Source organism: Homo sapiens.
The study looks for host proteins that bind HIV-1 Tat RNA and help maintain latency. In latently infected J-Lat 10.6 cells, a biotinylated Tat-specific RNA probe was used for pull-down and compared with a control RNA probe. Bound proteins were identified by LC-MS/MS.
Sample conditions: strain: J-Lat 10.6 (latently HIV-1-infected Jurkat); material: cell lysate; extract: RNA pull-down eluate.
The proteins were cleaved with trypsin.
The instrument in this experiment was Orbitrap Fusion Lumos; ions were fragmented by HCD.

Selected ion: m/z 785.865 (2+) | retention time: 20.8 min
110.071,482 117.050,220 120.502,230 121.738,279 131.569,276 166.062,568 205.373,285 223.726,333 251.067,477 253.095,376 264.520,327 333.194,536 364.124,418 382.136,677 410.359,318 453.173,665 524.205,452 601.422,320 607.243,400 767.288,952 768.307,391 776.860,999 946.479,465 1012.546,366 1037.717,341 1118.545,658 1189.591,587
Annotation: 333.194 (y2 +WK), 946.479 (y7), 1118.545 (y9 +AT), 1189.591 (y10 +A), 166.062 (b1 +[+27.9949]-H), 253.095 (b2 +S), 382.136 (b3 +E), 453.173 (b4 +A), 524.205 (b5 +A), 364.124 (b3-H2O), 607.243 (b6-H2O), 776.860 (precursor-H2O(2+)), 110.071 (imm. H)
Putative IDs:
- [+27.9949]-HSEAATAQREEWK (prob. 0.90)
Modified residues: formylation on the N-terminus
Molecular formula: C66H99N21O24
Backbone bonds with an ion: 7 of 12
Protein match: Heterogeneous nuclear ribonucleoprotein D0 (HNRNPD, Q14103)
Residues: 86-98
Organism: Homo sapiens
Measured neutral mass: 1569.715 Da